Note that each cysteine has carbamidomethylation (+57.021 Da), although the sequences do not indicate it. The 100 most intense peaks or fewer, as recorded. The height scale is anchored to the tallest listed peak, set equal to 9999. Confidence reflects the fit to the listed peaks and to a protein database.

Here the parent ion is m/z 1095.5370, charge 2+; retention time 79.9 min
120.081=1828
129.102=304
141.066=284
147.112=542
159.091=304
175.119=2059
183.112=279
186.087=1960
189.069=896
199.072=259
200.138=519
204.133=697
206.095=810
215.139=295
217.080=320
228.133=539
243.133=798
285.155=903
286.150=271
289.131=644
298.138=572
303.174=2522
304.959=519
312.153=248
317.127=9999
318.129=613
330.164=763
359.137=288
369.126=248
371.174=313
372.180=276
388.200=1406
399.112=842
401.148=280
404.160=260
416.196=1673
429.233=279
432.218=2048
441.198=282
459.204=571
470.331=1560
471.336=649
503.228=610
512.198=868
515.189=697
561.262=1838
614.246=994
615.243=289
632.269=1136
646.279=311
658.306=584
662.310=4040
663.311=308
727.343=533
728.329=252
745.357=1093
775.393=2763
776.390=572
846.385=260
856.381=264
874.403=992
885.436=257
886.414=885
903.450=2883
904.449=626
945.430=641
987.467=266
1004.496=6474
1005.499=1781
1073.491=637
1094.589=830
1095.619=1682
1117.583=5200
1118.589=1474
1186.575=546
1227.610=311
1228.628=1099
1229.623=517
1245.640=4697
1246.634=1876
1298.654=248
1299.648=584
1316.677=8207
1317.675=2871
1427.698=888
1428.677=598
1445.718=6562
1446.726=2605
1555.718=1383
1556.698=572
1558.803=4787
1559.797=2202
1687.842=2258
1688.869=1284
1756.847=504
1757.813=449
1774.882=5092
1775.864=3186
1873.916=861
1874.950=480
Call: MGQVSELEAQLTQLTEEQR
How sure: secure
Mods: none
Elemental formula: C90H152N26O35S
Calculated monoisotopic mass: 2189.0634 Da
Peak assignments:
175.119: y1
186.087: internal GQ
189.069: b2
199.072: internal SE-H2O
200.138: internal QV-CO
215.139: internal LT
217.080: internal SE
228.133: internal QV
243.133: internal EL
285.155: internal GQV
286.150: y2-NH3
289.131: a3
303.174: y2
312.153: internal SEL-H2O
317.127: b3
318.129: b3 isotope
330.164: internal SEL
388.200: a4
416.196: b4
429.233: internal VSEL
432.218: y3
459.204: internal SELE
503.228: b5
561.262: y4
632.269: b6
662.310: y5
663.311: y5 isotope
727.343: b7-H2O
728.329: b7-NH3
745.357: b7
775.393: y6
776.390: y6 isotope
856.381: b8-H2O
874.403: b8
885.436: y7-H2O
903.450: y7
904.449: y7 isotope
945.430: b9
987.467: y8-NH3
1004.496: y8
1005.499: y8 isotope
1073.491: b10
1117.583: y9
1118.589: y9 isotope
1186.575: b11
1245.640: y10
1246.634: y10 isotope
1299.648: y11-NH3
1316.677: y11
1317.675: y11 isotope
1427.698: y12-H2O
1445.718: y12
1446.726: y12 isotope
1558.803: y13
1559.797: y13 isotope
1687.842: y14
1774.882: y15

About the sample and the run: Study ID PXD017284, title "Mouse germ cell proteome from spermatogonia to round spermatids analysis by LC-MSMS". Source species: Mus musculus. Sample conditions: material: male germ cells; time: round spermatids; fraction: fraction 1. Protease for the digest: trypsin. Tandem mass spectra were obtained on Q Exactive HF by means of HCD fragmentation.